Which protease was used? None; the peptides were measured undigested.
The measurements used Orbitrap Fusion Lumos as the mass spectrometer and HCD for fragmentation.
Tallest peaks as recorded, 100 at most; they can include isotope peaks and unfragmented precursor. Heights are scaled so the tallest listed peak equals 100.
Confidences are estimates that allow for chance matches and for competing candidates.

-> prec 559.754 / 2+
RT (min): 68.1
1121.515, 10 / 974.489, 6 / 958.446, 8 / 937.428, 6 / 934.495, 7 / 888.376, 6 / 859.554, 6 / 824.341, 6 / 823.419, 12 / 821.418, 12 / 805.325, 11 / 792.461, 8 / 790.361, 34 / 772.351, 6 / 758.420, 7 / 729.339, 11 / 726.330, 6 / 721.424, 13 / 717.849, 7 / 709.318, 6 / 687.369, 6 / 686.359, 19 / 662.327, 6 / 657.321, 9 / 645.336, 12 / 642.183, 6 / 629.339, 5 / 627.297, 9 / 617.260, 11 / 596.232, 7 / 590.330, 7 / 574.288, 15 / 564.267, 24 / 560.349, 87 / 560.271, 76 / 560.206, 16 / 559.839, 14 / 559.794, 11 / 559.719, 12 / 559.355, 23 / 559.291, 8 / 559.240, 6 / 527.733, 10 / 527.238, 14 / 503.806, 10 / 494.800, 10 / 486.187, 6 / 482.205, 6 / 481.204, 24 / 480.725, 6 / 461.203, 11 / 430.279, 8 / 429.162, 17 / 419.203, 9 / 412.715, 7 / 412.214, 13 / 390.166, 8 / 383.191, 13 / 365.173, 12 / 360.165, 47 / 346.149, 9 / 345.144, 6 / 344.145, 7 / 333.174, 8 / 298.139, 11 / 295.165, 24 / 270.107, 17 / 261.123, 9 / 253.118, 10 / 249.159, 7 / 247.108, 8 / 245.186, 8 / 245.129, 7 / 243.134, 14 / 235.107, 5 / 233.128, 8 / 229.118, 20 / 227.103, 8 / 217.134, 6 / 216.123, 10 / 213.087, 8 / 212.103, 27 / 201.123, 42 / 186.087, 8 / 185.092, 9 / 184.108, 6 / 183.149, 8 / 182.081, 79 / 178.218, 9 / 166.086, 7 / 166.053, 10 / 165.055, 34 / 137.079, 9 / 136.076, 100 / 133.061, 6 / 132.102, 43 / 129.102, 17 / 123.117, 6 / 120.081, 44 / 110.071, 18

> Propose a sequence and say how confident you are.
1) DLDPNPGDLY (secure)

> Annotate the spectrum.
imm(Y) = 136.076; imm(Y) M+1 = 137.079; y1 = 182.081; a2 = 201.123; b2 = 229.118; int(PGD) = 270.107; y2 = 295.165; b3 = 344.145; int(PGDL) = 383.191; int(PNPGD) = 481.204; int(PNPGD) M+1 = 482.205; y5 = 564.267; b7 = 709.318; b8 = 824.341; b9 = 937.428